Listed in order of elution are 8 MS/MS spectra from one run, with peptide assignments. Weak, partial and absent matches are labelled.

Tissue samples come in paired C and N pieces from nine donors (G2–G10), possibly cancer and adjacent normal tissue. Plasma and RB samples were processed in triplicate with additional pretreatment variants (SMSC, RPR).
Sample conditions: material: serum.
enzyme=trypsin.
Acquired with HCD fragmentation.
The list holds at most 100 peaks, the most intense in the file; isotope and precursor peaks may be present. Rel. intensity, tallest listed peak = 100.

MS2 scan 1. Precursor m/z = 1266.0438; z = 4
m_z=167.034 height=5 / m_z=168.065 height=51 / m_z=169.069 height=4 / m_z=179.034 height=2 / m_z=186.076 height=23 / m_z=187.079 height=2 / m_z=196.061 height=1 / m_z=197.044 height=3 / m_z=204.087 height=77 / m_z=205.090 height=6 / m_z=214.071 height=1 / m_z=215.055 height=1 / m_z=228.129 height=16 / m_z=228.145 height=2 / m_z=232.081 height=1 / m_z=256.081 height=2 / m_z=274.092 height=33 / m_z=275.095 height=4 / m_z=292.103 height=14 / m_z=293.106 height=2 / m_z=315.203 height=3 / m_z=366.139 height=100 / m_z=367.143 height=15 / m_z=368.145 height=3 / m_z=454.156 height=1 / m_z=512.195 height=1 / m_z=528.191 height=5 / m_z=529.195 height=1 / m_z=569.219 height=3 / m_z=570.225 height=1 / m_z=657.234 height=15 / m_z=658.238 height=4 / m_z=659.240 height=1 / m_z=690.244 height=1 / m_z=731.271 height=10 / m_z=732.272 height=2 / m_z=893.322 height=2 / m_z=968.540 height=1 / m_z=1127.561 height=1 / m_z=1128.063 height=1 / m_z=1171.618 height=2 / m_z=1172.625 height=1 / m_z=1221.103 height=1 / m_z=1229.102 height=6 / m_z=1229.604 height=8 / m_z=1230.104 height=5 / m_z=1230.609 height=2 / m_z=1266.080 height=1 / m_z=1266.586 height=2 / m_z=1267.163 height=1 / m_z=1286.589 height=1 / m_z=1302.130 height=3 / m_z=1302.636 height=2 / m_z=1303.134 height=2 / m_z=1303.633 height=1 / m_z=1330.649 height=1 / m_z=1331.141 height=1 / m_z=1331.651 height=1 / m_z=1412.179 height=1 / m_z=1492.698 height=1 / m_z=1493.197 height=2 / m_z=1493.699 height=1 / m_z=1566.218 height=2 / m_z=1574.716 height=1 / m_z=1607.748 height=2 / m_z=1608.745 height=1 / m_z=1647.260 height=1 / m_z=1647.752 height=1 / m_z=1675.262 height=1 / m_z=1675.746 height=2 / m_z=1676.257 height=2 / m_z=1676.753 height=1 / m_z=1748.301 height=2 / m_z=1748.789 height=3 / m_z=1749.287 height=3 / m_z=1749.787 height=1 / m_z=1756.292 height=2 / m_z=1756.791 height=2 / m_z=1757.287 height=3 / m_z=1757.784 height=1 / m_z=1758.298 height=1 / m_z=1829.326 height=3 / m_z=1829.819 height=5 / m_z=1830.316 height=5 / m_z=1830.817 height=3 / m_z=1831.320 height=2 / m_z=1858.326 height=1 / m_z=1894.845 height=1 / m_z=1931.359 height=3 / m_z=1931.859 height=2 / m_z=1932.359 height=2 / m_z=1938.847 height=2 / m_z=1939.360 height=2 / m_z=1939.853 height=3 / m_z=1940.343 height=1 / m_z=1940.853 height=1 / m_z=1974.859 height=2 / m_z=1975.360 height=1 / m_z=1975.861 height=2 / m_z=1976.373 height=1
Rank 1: none found

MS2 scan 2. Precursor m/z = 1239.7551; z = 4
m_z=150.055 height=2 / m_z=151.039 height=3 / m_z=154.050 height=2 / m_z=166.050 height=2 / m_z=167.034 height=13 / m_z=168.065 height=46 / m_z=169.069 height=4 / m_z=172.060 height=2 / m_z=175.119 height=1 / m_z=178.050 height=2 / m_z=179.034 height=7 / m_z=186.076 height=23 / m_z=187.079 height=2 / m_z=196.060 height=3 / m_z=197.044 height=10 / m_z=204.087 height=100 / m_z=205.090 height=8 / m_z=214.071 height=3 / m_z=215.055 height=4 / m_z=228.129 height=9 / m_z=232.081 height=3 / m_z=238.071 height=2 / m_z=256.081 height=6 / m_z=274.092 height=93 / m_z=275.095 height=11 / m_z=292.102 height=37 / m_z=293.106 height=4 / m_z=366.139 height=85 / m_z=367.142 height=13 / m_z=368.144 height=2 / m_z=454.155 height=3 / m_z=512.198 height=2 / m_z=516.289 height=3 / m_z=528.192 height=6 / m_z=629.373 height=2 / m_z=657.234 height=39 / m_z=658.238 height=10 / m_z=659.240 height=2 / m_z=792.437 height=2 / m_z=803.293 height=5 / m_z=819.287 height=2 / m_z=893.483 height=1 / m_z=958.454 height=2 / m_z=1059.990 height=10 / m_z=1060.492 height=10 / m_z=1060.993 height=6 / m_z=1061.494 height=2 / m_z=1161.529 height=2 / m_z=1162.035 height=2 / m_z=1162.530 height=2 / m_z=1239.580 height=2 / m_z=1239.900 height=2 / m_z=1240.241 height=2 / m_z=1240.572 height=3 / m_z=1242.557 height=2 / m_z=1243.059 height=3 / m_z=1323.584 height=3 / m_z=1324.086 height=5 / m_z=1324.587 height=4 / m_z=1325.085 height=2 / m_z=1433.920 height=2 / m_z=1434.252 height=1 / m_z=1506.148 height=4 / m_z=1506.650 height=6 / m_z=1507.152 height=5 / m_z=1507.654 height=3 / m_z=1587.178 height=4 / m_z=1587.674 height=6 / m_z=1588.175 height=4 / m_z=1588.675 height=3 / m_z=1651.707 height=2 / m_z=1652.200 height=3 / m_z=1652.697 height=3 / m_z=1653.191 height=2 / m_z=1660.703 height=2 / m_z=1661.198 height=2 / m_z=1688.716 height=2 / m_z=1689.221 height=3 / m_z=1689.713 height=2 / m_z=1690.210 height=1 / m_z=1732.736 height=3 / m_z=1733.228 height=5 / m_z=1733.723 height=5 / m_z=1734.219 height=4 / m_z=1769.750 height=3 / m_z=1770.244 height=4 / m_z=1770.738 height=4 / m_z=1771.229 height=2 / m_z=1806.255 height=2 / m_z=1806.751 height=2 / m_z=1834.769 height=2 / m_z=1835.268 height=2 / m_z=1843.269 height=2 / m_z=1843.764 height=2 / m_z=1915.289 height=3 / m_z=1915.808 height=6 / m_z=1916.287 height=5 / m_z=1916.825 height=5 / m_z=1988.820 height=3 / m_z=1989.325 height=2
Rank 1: QDQC[+57.0215]IYN[+3040.0682]TTYLNVQR
ID confidence: 0.90
Peak labels: 204.09 HexNAc, 274.09 NeuAc-H2O, 366.14 HexHexNAc, 168.07 HexNAc-2H2O, 657.23 HexHexNAcNeuAc, 292.10 NeuAc, 186.08 HexNAc-H2O, 367.14 HexHexNAc M+1, 275.10 NeuAc-H2O M+1, 1060.49 Y1²⁺ M+1, 658.24 HexHexNAcNeuAc M+1, 1059.99 Y1²⁺, 205.09 HexNAc M+1, 528.19 Hex2HexNAc, 1060.99 Y1²⁺ M+2, 1324.09 Y4²⁺ M+1, 293.11 NeuAc M+1, 1324.59 Y4²⁺ M+2, 169.07 HexNAc-2H2O M+1, 1323.58 Y4²⁺, 516.29 y4, 1243.06 Y3²⁺ M+1, 1242.56 Y3²⁺, 659.24 HexHexNAcNeuAc M+2, 512.20 HexHexNAcFuc, 629.37 y5, 368.14 HexHexNAc M+2, 1325.09 Y4²⁺ M+3, 1162.04 Y2²⁺ M+1, 187.08 HexNAc-H2O M+1, 1161.53 Y2²⁺, 792.44 y6, 1162.53 Y2²⁺ M+2, 958.45 Y0²⁺, 1061.49 Y1²⁺ M+3, 175.12 y1, 893.48 y7

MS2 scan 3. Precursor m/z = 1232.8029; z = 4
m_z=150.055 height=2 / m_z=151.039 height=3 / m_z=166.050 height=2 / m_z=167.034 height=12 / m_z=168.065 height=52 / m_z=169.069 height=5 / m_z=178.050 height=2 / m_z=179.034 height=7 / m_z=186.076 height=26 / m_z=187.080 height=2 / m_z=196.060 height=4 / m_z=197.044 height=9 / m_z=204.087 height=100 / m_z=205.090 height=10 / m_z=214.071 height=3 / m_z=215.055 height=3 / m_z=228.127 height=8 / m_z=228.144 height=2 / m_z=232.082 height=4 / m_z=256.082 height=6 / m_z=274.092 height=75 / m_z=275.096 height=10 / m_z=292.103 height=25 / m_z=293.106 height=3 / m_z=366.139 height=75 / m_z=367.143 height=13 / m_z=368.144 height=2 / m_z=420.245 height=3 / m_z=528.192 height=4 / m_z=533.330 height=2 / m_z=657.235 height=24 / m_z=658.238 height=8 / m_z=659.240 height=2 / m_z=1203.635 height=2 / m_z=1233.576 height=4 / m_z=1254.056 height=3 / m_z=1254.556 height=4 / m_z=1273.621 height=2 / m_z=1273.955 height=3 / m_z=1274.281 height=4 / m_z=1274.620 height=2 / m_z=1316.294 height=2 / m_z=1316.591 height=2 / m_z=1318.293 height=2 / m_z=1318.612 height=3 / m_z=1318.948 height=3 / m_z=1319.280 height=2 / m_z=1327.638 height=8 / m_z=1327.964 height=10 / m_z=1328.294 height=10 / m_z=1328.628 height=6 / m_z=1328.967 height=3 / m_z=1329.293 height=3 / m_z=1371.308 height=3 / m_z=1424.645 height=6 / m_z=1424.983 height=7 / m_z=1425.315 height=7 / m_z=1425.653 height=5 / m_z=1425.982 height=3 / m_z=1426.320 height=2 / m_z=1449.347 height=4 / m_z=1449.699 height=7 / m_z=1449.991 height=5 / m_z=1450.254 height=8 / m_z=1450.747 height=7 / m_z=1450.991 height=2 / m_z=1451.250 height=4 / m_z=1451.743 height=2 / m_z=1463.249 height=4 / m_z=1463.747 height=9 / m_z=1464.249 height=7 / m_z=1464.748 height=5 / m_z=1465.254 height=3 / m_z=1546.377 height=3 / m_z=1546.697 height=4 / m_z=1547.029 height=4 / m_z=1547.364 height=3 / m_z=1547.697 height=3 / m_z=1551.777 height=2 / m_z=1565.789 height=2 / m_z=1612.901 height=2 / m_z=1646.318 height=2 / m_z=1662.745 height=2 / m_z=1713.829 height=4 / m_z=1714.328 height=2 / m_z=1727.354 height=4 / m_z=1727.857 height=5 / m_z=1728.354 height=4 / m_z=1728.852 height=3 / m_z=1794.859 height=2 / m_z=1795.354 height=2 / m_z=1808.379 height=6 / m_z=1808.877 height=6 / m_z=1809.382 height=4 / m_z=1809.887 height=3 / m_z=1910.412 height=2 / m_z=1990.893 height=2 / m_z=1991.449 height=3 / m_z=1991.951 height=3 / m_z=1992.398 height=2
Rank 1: no confident match

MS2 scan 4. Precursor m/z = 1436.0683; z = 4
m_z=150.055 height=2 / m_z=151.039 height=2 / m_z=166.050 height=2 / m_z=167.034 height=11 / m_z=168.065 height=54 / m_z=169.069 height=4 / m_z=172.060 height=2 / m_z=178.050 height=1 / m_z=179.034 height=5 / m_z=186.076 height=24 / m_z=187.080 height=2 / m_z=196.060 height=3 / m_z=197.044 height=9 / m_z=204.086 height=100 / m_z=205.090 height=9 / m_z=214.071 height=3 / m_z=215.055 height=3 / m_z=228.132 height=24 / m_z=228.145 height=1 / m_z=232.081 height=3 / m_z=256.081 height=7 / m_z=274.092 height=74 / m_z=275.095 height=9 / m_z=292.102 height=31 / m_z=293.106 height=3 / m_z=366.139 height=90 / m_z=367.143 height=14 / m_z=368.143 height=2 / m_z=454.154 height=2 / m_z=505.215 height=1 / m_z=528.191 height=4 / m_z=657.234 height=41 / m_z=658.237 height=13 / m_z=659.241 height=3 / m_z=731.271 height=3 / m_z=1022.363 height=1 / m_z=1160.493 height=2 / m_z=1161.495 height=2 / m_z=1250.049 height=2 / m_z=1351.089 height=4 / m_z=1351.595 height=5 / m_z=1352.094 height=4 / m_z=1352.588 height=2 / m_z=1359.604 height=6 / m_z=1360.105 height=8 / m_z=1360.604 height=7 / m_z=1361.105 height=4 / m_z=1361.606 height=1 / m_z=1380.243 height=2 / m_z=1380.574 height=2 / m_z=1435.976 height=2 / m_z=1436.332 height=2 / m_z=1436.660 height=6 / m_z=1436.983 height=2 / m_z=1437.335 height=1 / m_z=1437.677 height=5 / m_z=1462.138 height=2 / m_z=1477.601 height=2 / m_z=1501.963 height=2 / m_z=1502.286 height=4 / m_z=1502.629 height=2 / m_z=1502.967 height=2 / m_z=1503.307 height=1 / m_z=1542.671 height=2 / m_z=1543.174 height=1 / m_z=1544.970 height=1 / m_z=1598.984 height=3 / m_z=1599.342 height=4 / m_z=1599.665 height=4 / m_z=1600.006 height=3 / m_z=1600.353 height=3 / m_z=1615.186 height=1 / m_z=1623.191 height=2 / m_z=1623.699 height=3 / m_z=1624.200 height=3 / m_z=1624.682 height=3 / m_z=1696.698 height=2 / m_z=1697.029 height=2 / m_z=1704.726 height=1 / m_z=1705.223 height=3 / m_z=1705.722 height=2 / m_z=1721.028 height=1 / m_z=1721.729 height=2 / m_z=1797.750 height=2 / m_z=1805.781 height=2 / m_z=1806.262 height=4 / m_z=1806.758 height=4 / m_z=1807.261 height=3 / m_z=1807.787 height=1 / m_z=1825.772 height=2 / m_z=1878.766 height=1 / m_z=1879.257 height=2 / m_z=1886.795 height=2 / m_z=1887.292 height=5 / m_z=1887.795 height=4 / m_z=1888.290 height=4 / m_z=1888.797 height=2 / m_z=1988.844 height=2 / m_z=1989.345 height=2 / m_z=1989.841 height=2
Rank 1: QQQHLFGSNVTDC[+57.0215]SGNFC[+57.0215]LFR plus an N-glycan of composition HexNAc6Hex7NeuAc3 (+3226.132 Da), site not determined
ID confidence: 0.90
Peak labels: 204.09 HexNAc, 366.14 HexHexNAc, 274.09 NeuAc-H2O, 168.07 HexNAc-2H2O, 657.23 HexHexNAcNeuAc, 292.10 NeuAc, 186.08 HexNAc-H2O, 367.14 HexHexNAc M+1, 658.24 HexHexNAcNeuAc M+1, 275.10 NeuAc-H2O M+1, 205.09 HexNAc M+1, 1360.11 Y1²⁺ M+1, 1360.60 Y1²⁺ M+2, 1359.60 Y1²⁺, 169.07 HexNAc-2H2O M+1, 528.19 Hex2HexNAc, 1361.11 Y1²⁺ M+3, 293.11 NeuAc M+1, 1623.70 Y4²⁺ M+1, 1624.20 Y4²⁺ M+2, 659.24 HexHexNAcNeuAc M+2, 1160.49 y9, 368.14 HexHexNAc M+2, 187.08 HexNAc-H2O M+1, 1161.50 y9 M+1, 1623.19 Y4²⁺, 505.22 b4-NH3

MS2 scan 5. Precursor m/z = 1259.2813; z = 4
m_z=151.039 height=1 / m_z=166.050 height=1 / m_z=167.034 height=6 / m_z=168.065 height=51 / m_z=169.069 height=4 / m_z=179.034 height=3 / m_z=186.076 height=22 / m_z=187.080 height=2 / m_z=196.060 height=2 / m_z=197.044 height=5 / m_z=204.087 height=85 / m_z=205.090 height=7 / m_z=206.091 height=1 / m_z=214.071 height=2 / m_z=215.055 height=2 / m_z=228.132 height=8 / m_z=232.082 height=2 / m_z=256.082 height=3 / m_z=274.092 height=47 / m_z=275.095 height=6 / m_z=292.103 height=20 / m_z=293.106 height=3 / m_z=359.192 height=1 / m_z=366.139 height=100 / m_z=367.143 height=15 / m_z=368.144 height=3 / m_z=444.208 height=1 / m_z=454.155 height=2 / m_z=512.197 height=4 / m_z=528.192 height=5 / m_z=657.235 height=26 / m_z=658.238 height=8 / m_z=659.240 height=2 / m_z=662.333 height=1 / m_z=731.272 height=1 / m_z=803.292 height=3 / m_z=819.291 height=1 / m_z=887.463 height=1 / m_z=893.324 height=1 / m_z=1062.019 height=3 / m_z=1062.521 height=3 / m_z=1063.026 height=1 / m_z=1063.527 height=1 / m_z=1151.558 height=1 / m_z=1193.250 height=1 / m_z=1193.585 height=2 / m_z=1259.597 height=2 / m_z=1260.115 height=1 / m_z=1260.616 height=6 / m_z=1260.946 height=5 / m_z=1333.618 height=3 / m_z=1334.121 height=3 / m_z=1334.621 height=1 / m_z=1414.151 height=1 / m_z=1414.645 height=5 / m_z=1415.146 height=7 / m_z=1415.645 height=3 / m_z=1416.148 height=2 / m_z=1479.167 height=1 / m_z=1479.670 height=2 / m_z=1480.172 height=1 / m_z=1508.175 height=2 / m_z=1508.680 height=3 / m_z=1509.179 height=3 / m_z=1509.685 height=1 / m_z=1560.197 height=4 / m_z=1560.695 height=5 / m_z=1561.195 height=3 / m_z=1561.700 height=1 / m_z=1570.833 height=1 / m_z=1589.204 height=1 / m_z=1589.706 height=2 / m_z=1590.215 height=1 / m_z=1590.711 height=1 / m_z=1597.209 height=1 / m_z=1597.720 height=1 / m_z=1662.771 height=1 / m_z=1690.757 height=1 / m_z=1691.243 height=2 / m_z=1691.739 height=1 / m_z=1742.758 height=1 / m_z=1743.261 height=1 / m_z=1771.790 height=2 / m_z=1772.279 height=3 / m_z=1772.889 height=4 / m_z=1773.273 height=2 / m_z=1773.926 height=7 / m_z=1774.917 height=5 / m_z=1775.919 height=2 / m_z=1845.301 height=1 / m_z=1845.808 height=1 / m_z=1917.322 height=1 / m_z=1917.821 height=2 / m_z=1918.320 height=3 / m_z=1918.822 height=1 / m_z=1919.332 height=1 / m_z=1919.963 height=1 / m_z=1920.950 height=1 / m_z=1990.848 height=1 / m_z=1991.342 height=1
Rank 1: no peptide assigned

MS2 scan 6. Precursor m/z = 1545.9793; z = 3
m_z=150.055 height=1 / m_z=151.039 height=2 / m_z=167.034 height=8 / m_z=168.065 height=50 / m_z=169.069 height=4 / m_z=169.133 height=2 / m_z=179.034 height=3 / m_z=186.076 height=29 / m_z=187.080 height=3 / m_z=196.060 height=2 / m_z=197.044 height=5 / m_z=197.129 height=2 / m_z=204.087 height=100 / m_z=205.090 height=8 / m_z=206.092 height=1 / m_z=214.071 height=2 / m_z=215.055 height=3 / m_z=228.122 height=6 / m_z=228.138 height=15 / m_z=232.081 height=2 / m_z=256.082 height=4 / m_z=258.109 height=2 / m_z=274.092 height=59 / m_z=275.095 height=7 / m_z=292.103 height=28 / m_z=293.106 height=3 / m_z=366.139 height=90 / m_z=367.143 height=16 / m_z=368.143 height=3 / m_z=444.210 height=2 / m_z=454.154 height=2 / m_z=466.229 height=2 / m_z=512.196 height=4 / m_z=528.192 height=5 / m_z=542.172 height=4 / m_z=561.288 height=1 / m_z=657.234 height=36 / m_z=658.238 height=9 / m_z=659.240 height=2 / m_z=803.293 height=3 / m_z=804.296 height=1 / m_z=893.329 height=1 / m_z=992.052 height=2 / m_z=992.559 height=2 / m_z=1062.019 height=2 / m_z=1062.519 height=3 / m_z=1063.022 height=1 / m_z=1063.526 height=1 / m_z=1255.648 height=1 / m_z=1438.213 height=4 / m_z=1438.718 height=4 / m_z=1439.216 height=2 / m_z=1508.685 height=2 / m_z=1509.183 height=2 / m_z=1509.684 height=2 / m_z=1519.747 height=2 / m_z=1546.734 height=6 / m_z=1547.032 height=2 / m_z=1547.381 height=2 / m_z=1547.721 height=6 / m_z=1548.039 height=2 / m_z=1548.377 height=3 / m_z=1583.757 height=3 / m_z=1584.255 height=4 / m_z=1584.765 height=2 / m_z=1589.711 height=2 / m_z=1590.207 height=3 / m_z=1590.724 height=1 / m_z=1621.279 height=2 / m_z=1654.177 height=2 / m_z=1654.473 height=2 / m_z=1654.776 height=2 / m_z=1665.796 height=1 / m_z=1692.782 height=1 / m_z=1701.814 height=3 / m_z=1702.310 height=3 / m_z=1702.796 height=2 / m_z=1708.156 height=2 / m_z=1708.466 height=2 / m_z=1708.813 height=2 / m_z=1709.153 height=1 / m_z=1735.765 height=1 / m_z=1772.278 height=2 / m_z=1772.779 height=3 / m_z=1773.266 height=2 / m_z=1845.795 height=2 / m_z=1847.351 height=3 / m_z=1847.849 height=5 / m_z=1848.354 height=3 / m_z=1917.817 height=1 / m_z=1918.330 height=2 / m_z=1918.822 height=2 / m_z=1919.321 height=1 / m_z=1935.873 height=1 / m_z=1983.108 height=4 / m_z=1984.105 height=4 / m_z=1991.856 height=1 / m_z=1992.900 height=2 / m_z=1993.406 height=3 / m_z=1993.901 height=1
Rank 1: no peptide assigned

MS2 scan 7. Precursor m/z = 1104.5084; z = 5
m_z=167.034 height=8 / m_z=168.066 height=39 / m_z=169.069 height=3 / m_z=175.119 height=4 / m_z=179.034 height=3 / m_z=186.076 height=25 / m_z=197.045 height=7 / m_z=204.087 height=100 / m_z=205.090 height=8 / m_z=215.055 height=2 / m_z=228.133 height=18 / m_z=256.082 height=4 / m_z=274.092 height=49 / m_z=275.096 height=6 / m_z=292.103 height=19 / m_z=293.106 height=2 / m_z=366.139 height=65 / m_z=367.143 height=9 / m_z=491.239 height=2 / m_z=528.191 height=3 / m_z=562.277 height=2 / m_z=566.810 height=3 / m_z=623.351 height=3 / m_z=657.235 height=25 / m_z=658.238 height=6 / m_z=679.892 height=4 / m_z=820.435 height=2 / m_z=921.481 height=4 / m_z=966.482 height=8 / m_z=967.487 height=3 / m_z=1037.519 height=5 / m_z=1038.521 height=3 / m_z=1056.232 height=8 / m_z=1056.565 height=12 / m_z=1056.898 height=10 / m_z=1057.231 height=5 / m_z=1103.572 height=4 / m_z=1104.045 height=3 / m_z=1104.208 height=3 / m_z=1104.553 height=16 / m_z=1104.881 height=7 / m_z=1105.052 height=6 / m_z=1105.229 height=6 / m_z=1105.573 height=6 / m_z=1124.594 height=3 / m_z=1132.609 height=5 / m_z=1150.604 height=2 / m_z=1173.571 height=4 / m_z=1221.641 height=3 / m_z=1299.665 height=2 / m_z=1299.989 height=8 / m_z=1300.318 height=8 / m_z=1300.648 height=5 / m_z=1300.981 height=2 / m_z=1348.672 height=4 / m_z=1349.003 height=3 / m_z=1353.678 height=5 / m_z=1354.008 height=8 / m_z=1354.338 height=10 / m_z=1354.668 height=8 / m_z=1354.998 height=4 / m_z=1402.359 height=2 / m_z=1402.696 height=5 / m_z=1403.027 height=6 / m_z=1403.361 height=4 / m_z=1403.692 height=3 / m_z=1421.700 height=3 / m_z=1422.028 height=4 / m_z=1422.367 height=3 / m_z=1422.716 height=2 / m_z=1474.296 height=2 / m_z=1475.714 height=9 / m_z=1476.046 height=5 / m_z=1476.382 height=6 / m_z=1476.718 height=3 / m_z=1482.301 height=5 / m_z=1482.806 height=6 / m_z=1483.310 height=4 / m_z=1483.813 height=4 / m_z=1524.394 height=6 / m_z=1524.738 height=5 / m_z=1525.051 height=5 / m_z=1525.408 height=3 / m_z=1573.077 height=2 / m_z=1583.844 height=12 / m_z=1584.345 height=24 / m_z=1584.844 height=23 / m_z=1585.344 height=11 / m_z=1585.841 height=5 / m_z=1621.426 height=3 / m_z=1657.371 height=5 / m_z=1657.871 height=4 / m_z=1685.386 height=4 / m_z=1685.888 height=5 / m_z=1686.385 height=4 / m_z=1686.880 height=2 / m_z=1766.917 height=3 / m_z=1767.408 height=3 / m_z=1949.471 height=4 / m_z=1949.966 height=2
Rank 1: LSLHRPALEDLLLGSEAN[+2553.9097]LTC[+57.0215]TLTGLR isolated at M+1
ID confidence: 0.90
Peak labels: 204.09 HexNAc, 366.14 HexHexNAc, 274.09 NeuAc-H2O, 168.07 HexNAc-2H2O, 657.24 HexHexNAcNeuAc, 186.08 HexNAc-H2O, 1584.35 Y1²⁺ M+1, 1584.84 Y1²⁺ M+2, 292.10 NeuAc, 228.13 internal-NL, 1056.57 Y1³⁺ M+1, 1583.84 Y1²⁺, 1585.34 Y1²⁺ M+3, 1056.90 Y1³⁺ M+2, 367.14 HexHexNAc M+1, 1475.71 y14-NH3, 205.09 HexNAc M+1, 1056.23 Y1³⁺, 658.24 HexHexNAcNeuAc M+1, 275.10 NeuAc-H2O M+1, 1482.81 Y0²⁺ M+1, 1685.89 Y2²⁺ M+1, 1482.30 Y0²⁺, 1057.23 Y1³⁺ M+3, 1132.61 b10, 1686.39 Y2²⁺ M+2, 1483.31 Y0²⁺ M+2, 1685.39 Y2²⁺, 1483.81 Y0²⁺ M+3, 175.12 y1, 679.89 b12²⁺, 921.48 y8, 1476.72 y14-NH3 M+1, 623.35 b11²⁺, 169.07 HexNAc-2H2O M+1, 528.19 Hex2HexNAc, 566.81 b10²⁺, 820.44 y7, 1686.88 Y2²⁺ M+3, 293.11 NeuAc M+1

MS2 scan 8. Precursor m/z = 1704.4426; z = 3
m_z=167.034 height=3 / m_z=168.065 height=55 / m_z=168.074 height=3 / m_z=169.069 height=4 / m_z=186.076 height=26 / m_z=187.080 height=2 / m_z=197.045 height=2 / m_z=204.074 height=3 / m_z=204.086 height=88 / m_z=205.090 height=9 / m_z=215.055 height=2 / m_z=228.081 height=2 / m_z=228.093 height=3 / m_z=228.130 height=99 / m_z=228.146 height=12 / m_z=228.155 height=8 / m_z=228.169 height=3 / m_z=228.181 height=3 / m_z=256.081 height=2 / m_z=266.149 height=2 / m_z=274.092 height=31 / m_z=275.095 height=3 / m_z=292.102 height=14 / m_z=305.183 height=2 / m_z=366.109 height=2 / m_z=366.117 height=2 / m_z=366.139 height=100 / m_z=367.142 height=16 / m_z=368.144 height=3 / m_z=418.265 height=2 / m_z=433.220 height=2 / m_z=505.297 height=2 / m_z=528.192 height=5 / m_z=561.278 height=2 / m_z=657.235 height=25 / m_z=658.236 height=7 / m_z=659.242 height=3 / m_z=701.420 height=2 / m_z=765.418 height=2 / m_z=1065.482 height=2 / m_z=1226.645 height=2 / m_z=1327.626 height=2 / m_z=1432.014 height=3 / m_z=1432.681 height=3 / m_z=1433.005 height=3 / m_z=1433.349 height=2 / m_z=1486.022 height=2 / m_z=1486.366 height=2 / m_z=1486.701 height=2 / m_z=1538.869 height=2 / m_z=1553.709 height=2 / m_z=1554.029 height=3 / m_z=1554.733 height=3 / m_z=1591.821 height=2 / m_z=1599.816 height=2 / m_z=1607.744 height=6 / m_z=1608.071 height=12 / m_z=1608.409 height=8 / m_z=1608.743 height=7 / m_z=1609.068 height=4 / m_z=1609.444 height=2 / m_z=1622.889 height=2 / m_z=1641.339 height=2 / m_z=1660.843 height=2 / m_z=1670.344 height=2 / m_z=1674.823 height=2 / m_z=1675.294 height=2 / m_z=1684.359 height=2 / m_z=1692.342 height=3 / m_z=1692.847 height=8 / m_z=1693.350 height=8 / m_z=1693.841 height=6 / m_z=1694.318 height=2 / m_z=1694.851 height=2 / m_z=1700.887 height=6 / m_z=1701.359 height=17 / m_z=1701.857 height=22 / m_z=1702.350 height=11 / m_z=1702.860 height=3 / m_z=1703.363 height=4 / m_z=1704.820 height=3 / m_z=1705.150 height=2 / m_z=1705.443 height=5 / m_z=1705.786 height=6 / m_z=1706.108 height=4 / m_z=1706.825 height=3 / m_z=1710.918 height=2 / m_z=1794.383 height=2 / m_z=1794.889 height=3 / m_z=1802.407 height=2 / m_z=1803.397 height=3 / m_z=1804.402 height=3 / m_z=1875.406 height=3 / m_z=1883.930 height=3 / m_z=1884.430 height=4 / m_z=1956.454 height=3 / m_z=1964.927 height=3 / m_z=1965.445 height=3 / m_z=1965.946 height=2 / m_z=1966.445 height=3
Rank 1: QLAHQSN[+1913.6770]STNIFFSPVSIATAFAM[+15.9949]LSLGTK
ID confidence: 0.90
Peak labels: 366.14 HexHexNAc, 204.09 HexNAc, 168.07 HexNAc-2H2O, 274.09 NeuAc-H2O, 186.08 HexNAc-H2O, 657.24 HexHexNAcNeuAc, 367.14 HexHexNAc M+1, 292.10 NeuAc, 205.09 HexNAc M+1, 658.24 HexHexNAcNeuAc M+1, 1700.89 Y1²⁺, 528.19 Hex2HexNAc, 169.07 HexNAc-2H2O M+1, 275.10 NeuAc-H2O M+1, 368.14 HexHexNAc M+2, 659.24 HexHexNAcNeuAc M+2, 305.18 y3, 561.28 b5-NH3, 187.08 HexNAc-H2O M+1, 1226.65 y12, 505.30 y5, 418.27 y4, 1802.41 Y2²⁺, 701.42 y7-CH4SO, 1622.89 y16, 433.22 b4-NH3, 765.42 y7